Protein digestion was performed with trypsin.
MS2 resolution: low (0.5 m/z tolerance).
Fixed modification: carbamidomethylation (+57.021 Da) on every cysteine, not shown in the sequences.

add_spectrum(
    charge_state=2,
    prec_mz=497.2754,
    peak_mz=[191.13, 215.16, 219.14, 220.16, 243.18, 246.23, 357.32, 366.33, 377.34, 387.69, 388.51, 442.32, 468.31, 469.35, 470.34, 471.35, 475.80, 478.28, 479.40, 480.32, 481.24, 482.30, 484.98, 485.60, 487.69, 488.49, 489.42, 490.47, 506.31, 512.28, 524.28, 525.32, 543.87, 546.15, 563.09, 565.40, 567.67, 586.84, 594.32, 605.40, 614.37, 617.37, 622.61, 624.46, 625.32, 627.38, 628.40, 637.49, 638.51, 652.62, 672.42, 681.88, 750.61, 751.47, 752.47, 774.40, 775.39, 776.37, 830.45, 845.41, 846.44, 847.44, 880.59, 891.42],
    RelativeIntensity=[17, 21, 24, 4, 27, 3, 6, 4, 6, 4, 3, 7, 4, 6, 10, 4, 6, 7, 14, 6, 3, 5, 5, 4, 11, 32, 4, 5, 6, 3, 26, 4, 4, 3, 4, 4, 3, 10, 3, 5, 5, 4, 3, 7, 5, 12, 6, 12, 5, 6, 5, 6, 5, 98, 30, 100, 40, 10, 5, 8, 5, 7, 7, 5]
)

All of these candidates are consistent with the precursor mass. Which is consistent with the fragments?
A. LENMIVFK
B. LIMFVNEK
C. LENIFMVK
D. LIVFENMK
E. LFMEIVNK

C

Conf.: 99%
Peak identities:
215.16	a2+
243.18	b2+
246.23	y2+
357.32	b3+
377.34	y3+
442.32	a4+
470.34	b4+
471.35	b4+ iso1
488.49	p-H2O++
506.31	y4-H2O+
524.28	y4+
525.32	y4+ iso1
617.37	b5+
637.49	y5+
638.51	y5+ iso1
751.47	y6+
752.47	y6+ iso1
830.45	b7-NH3+
847.44	b7+
880.59	y7+